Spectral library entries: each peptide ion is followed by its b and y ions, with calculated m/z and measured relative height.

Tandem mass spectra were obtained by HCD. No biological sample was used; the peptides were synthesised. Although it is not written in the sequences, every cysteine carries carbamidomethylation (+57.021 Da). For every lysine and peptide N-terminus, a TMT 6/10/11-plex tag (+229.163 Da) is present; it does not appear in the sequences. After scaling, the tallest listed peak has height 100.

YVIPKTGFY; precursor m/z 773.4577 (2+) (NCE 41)
(182.0812,1) = y1+
(329.1496,1) = y2+
(393.2336,95) = b1+
(492.3019,100) = b2+
(530.3520,5) = b5++
(580.8758,3) = b6++
(605.3860,42) = b3+
(609.3865,3) = b7++
(844.4766,7) = y5+
(941.5294,49) = y6+
(1054.6134,6) = y7+
(1153.6819,3) = y8+

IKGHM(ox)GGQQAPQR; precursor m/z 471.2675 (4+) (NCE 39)
(175.1190,64) = y1+
(200.6188,14) = y3++
(298.8690,16) = b4+++
(303.1775,17) = y2+
(347.8808,13) = b5+++
(350.7597,7) = b2++
(366.8880,8) = b6+++
(379.2704,54) = b3++
(385.8951,7) = b7+++
(400.2303,66) = y3+
(428.5813,7) = b8+++
(447.7999,92) = b4++
(471.2674,100) = y4+
(578.3391,6) = b7++
(599.3260,22) = y5+
(642.3683,6) = b8++
(727.3846,6) = y6+
(784.4060,6) = y7+
(841.4275,5) = y8+

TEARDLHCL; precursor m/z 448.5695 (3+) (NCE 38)
(132.1019,4) = y1+
(292.1326,15) = y2+
(331.2179,6) = b1+
(344.2030,5) = b4++
(401.7165,100) = b5++
(429.1915,2) = y3+
(442.7240,1) = y7++
(458.2585,35) = b6++
(460.2605,18) = b2+
(526.7880,44) = b7++
(531.2976,3) = b3+
(606.8033,1) = b8++
(802.4257,3) = b5+
(915.5097,4) = b6+

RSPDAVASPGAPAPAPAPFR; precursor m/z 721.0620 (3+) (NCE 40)
(175.1190,12) = y1+
(193.6393,1) = b1++
(210.1237,1) = y3++
(237.1553,2) = b2++
(294.1686,18) = y5++
(322.1874,1) = y2+
(329.6872,2) = y6++
(343.1952,76) = b4++
(378.2136,12) = y7++
(378.7137,35) = b5++
(386.2713,9) = b1+
(419.2401,22) = y3+
(428.2479,34) = b6++
(463.7665,37) = b7++
(490.2773,7) = y4+
(497.7771,1) = y10++
(507.2825,37) = b8++
(555.8089,6) = b9++
(584.3196,44) = b10++
(587.3300,69) = y5+
(619.8382,14) = b11++
(658.3671,17) = y6+
(668.3646,20) = b12++
(685.3831,39) = b4+
(703.8831,3) = b13++
(755.4199,95) = y7+
(756.4202,48) = b5+
(826.4570,25) = y8+
(855.4886,15) = b6+
(923.5098,100) = y9+
(926.5257,16) = b7+
(994.5469,9) = y10+
(1013.5577,17) = b8+
(1051.5684,23) = y11+
(1148.6211,35) = y12+
(1167.6320,11) = b10+
(1235.6531,7) = y13+
(1238.6691,9) = b11+
(1306.6902,5) = y14+
(1406.7589,2) = b13+
(1476.7958,3) = y16+